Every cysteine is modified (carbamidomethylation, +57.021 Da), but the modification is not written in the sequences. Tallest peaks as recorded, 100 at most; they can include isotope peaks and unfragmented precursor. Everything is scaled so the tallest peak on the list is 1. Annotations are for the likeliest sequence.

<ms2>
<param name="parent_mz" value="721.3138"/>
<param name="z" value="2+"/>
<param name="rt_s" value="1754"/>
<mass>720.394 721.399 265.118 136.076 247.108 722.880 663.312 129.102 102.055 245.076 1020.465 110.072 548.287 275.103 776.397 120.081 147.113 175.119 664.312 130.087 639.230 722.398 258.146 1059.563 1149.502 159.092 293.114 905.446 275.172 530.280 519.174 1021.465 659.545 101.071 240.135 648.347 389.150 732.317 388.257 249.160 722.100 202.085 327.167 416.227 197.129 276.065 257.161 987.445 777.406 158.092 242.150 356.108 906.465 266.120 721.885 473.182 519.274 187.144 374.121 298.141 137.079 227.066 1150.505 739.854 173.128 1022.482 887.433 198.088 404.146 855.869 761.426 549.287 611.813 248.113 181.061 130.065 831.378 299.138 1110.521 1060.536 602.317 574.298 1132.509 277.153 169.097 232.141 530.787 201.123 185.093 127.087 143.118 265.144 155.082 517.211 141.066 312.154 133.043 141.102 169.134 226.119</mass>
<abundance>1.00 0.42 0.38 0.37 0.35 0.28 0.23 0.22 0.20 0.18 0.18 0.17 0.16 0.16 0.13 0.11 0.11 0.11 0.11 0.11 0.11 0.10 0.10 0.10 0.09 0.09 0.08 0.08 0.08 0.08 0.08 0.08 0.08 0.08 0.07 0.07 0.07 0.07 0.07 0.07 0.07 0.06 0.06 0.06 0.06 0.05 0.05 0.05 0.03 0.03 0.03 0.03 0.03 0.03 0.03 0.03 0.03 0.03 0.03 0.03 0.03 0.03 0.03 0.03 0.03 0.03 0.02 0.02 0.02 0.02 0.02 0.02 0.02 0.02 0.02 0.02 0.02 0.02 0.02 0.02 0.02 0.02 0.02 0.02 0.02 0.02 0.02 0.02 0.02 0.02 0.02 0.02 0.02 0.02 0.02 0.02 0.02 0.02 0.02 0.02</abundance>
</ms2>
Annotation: 147.113 y1; 275.172 y2; 388.257 y3; 548.287 y4; 663.312 y5; 776.397 y6; 905.446 y7; 1020.465 y8; 1149.502 y9; 293.114 b2; 129.102 y1-18; 130.087 y1-17; 257.161 y2-18; 258.146 y2-17; 530.280 y4-18; 887.433 y7-18; 275.103 b2-18; 404.146 b3-18; 519.174 b4-18; 102.055 a1; 265.118 a2; 227.066 internal ED-18; 242.150 internal LQ; 245.076 internal ED; 276.065 internal DC; 356.108 internal EDE-18; 374.121 internal EDE; 389.150 internal IDC; 517.211 internal DCLQ; 101.071 immonium Q; 133.043 immonium C(cam); 136.076 immonium Y; 137.079 immonium Y M+1; 266.120 a2 M+1; 549.287 y4 M+1; 664.312 y5 M+1; 777.406 y6 M+1; 1021.465 y8 M+1; 1150.505 y9 M+1
Best candidate: EYEDEIDCLQK (99%)
PTMs: only the fixed ones; Molecular formula: C60H92N14O25S; Calculated monoisotopic mass: 1440.6079 Da; Cleavages seen: 9 of 10; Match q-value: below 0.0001; Source protein: ORC ubiquitin ligase 1 (OBI1, Q5W0B1); Neutral mass: 1440.613 Da; Residues the ladder does not order: E1-Y2

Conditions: Biological source: Homo sapiens. Experimental condition: strain: HEK293T; material: cells; treatment: paclitaxel (mitotic arrest); time: mitosis; medium: DMEM with 10% fetal bovine serum; extract: anti-FLAG immunoprecipitation, in-gel digest. For digestion, trypsin was used. The peptide ions were fragmented by HCD; the mass spectrometer was Q Exactive HF.